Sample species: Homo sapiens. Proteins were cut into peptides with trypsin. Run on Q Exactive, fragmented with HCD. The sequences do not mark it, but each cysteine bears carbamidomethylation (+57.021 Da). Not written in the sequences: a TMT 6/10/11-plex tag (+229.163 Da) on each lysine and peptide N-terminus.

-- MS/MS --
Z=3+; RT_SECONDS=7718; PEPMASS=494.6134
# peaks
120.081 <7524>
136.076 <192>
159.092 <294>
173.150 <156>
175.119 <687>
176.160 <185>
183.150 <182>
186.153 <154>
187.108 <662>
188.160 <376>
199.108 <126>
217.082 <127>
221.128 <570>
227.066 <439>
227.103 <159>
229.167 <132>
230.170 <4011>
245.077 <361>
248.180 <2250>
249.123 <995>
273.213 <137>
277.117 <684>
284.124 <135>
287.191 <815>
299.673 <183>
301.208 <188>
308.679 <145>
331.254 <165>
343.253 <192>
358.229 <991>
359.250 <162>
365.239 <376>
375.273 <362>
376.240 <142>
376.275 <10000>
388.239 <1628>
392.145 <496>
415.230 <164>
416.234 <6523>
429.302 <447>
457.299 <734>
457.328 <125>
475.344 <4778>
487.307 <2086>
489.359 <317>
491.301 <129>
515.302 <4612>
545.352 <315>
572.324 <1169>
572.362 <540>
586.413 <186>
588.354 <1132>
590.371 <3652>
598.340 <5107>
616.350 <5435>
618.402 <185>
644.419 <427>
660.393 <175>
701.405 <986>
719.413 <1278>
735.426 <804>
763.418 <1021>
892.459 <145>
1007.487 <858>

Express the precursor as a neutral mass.
Computed: 1480.818 Da. Method: (m/z − 1.00728) × 3.

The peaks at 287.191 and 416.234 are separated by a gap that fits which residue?
The gap amounts to 129.043; the matching residue is glutamate (E) at residue mass 129.043.

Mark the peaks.
120.081 immonium F, 217.082 internal ED-CO, 221.128 internal TF-CO, 227.066 internal ED-H2O, 230.170 whole tag, 245.077 internal ED, 249.123 internal TF, 277.117 internal FE, 287.191 b1, 359.250 y1-NH3, 376.275 y1, 388.239 a2, 392.145 internal FED, 416.234 b2, 475.344 y2, 487.307 a3, 515.302 b3, 572.362 y3-H2O, 588.354 a4, 590.371 y3, 598.340 b4-H2O, 616.350 b4, 701.405 y4-H2O, 719.413 y4, 735.426 a5, 763.418 b5, 892.459 b6, 1007.487 b7

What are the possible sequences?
{"GEVTFEDVK": "high"}

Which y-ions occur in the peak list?
y1, y2, y3 and y4.